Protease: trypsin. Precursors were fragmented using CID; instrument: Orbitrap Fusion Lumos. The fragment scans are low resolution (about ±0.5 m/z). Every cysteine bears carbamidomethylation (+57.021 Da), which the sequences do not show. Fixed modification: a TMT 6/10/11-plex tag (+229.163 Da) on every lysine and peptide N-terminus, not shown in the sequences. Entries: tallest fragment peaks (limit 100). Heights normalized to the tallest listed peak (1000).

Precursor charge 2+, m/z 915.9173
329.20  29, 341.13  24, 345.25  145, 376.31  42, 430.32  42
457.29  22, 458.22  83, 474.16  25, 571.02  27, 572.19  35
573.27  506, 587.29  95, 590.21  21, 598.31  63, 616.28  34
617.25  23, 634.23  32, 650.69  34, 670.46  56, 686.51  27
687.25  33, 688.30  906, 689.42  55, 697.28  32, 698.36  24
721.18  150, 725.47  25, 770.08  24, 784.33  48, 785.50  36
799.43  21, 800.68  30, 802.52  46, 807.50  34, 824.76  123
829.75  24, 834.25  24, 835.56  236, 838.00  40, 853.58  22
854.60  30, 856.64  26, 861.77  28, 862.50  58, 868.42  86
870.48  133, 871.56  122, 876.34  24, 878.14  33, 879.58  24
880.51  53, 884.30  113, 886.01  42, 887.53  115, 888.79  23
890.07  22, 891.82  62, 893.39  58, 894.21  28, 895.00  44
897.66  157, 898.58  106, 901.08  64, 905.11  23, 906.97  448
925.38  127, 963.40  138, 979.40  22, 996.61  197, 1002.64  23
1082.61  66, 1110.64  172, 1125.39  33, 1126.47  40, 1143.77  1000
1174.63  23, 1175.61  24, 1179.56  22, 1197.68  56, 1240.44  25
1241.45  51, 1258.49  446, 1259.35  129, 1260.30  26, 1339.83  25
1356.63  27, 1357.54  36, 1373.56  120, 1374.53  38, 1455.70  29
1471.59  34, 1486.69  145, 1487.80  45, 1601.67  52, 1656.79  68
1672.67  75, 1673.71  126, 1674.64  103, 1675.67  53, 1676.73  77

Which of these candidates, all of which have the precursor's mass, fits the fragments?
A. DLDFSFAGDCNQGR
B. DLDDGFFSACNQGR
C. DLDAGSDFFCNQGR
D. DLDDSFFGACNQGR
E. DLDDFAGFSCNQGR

It is E, DLDDFAGFSCNQGR.

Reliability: high, 99%
Peak labels:
y4: 474.16
y5: 634.23
y6: 721.18
y7: 868.42
y8: 925.38
y9: 996.61
y10: 1143.77
y11: 1258.49
y12: 1373.56
y13: 1486.69
b1: 345.25
b2: 458.22
b3: 573.27
b4: 688.30
b5: 835.56
b7: 963.40
b8: 1110.64
b9: 1197.68
b10: 1357.54
b11: 1471.59
b13: 1656.79
y4-NH3: 457.29
y5-H2O: 616.28
y9-NH3: 979.40
y10-NH3: 1126.47
y11-H2O: 1240.44
y11-NH3: 1241.45
y12-NH3: 1356.63
b4-H2O: 670.46
b9-H2O: 1179.56
a2: 430.32
a5: 807.50
precursor-H2O^2+: 906.97
b4 iso1: 689.42
y11 iso1: 1259.35
y12 iso1: 1374.53
y13 iso1: 1487.80